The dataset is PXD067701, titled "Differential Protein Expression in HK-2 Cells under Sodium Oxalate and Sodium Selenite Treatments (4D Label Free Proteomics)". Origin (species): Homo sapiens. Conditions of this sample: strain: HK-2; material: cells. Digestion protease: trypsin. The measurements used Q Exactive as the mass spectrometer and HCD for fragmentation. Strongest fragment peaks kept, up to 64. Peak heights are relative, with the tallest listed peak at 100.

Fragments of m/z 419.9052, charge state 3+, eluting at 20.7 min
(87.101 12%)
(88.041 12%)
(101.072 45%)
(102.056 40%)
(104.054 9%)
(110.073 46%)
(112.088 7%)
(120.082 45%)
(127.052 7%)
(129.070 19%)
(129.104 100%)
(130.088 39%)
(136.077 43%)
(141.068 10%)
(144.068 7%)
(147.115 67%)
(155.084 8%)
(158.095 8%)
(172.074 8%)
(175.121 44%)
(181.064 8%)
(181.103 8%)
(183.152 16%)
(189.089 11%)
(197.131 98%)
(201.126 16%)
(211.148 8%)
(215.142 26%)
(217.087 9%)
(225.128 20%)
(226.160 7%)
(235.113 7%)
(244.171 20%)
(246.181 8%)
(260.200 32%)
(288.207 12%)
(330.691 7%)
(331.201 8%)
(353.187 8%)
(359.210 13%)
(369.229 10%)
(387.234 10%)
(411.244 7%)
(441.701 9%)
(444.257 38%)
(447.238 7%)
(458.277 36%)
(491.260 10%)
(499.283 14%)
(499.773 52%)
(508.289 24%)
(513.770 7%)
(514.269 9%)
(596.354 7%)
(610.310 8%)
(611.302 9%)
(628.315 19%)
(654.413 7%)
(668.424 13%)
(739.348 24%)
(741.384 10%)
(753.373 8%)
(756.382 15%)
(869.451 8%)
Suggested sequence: ELQNLRDEIK
Assignment confidence: very strong
Modifications: none | Chemical formula: C53H92N16O19 | Theoretical neutral mass: 1256.6725 Da | Precursor error: +16.9 ppm | Explained intensity: 44% | Bond coverage: 7 of 9 | Protein match: Syntaxin-4 (STX4, Q12846) | Order not shown by the fragments: E1-L2, R6-D7
Peak labels:
- y1, 147.115
- y2, 260.200
- y5^2, 330.691
- y6^2, 387.234
- y7^2, 444.257
- y8^2, 508.289
- b7, 869.451
- y1-H2O, 129.104
- y1-NH3, 130.088
- y8-H2O^2, 499.283
- y8-NH3^2, 499.773
- b2-H2O, 225.128
- b3-H2O, 353.187
- a1, 102.056
- a2, 215.142
- int LRDE, 514.269
- immonium D, 88.041
- immonium Q, 101.072
- immonium R-NH3, 112.088